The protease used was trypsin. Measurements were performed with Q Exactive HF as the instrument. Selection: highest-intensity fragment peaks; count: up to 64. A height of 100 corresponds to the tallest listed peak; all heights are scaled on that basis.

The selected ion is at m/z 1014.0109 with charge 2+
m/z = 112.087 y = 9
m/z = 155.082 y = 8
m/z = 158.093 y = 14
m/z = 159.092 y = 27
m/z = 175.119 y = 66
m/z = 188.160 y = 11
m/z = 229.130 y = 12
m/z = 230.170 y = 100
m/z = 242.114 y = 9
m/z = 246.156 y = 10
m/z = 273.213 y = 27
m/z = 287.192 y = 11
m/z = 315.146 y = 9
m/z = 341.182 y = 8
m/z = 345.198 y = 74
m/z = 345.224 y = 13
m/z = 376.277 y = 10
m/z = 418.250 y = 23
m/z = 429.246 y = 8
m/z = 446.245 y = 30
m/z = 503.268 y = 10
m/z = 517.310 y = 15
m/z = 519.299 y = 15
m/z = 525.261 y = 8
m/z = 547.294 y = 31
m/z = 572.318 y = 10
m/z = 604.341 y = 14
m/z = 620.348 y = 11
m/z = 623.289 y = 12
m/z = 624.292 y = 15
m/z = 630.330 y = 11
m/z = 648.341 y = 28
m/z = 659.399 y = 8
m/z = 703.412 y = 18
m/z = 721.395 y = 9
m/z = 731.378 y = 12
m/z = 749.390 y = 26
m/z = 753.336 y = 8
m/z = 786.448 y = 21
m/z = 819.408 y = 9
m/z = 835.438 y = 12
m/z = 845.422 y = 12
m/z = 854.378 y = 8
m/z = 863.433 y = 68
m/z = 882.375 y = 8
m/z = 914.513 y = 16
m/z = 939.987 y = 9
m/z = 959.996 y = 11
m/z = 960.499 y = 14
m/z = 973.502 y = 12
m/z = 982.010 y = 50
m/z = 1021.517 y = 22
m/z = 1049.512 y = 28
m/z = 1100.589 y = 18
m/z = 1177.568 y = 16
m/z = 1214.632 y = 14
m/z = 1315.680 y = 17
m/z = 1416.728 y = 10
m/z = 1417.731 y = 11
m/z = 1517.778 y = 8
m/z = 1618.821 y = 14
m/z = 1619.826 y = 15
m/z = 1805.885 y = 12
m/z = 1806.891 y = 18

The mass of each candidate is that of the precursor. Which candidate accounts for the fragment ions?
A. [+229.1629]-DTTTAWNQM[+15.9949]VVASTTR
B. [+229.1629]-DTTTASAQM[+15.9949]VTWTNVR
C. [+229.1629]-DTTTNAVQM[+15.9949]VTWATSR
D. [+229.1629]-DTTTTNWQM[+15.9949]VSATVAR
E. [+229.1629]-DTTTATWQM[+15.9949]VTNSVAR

D
b and y ion matches: 5 for A, 5 for B, 5 for C, 14 for D and 8 for E.

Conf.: near certain
Fragment ions: 175.12 y1 | 246.16 y2 | 345.22 y3 | 517.31 y5 | 604.34 y6 | 703.41 y7 | 345.20 b1 | 446.25 b2 | 547.29 b3 | 648.34 b4 | 749.39 b5 | 863.43 b6 | 1049.51 b7 | 1177.57 b8 | 158.09 y1-NH3 | 229.13 y2-NH3 | 429.25 y4-NH3 | 786.45 y8-CH4SO | 914.51 y9-CH4SO | 960.50 y9-H2O | 1100.59 y10-CH4SO | 1214.63 y11-CH4SO | 1315.68 y12-CH4SO | 1416.73 y13-CH4SO | 1517.78 y14-CH4SO | 1618.82 y15-CH4SO | 630.33 b4-H2O | 731.38 b5-H2O | 845.42 b6-H2O | 418.25 a2 | 519.30 a3 | 620.35 a4 | 721.40 a5 | 835.44 a6 | 1021.52 a7 | 982.01 precursor-CH4SO(2+) | 315.15 internal WQ | 112.09 R-NH3 immonium | 159.09 W immonium | 230.17 tag ion | 1417.73 y13-CH4SO M+1 | 1619.83 y15-CH4SO M+1